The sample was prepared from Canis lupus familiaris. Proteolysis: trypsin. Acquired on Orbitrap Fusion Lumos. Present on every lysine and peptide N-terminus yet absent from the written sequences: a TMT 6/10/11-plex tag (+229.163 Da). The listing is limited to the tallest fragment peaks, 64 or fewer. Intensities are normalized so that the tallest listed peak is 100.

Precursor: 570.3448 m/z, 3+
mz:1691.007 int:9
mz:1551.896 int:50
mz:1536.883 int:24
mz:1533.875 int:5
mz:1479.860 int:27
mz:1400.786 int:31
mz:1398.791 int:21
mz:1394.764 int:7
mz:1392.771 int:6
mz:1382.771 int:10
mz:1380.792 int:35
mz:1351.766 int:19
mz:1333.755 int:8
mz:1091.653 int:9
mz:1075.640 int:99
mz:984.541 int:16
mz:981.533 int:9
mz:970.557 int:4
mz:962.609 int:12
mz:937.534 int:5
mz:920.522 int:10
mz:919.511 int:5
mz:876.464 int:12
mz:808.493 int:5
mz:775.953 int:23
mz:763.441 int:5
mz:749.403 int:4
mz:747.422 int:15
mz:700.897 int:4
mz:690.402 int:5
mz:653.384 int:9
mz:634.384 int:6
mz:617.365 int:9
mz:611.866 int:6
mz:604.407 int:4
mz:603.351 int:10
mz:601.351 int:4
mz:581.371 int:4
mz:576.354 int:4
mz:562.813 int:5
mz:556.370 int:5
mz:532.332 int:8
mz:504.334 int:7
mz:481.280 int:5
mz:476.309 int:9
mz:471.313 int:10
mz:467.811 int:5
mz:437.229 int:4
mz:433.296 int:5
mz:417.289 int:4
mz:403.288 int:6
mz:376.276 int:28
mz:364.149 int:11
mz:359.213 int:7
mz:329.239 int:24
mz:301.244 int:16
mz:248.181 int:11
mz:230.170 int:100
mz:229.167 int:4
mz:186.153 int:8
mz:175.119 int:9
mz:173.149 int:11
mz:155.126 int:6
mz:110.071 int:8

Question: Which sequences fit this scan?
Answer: VFKEENQK
Probability: 99%

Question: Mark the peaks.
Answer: y1 +K = 376.276; y2 +Q = 504.334; y4 +EN = 747.422; y5 +E = 876.464; y6++ +K = 617.365; y7 +F = 1380.792; b1 +V = 329.239; b2 +F = 476.309; b3++ +K = 417.289; b4 +E = 962.609; b5 +E = 1091.653; b6++ +N = 603.351; b7 +Q = 1333.755; y3-NH3 = 601.351; a1 = 301.244; intact tag = 230.170